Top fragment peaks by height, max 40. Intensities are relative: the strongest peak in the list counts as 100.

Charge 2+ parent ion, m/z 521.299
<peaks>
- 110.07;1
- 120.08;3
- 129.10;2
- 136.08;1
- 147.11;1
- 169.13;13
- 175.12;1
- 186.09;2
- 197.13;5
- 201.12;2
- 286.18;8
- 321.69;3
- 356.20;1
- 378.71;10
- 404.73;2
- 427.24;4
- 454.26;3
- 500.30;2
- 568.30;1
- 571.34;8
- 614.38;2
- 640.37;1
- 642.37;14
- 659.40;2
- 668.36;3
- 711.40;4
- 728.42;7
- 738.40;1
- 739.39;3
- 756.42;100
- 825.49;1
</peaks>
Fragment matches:
m/z 286.18: y3+
m/z 500.30: b4+
m/z 571.34: b5+
m/z 642.37: b6+
m/z 321.69: b6++
m/z 756.42: b7+
m/z 378.71: b7++
m/z 427.24: b8++
m/z 738.40: b7-H2O+
m/z 739.39: b7-NH3+
m/z 614.38: a6+
m/z 728.42: a7+
m/z 169.13: PV-CO internal
m/z 186.09: AN internal
m/z 197.13: PV internal
m/z 120.08: imm. F
Best match: RPVFAANPVA
ID confidence: 99%
Modifications: none; Calculated monoisotopic mass: 1040.5767 Da; Explained intensity: 87%; Cleavages seen: 5 of 9; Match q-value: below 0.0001; Protein match: Carbon starvation protein A, putative (DVU_0599, Q72EH9); Residues: 464-473; Species: Nitratidesulfovibrio vulgaris; Neutral mass: 1040.583 Da; Residues whose order the peaks leave open: R1-F4, V9-A10

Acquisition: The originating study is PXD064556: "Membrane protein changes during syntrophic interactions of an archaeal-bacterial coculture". Organisms in this study: Nitratidesulfovibrio vulgaris str. Hildenborough and Methanococcus maripaludis S2. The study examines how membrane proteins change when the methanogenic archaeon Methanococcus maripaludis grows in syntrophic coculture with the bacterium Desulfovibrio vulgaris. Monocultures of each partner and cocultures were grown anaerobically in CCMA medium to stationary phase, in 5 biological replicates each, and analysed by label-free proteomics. The peptides come from proteins digested with trypsin. MS instrument: Orbitrap Exploris 480 | fragmentation: HCD.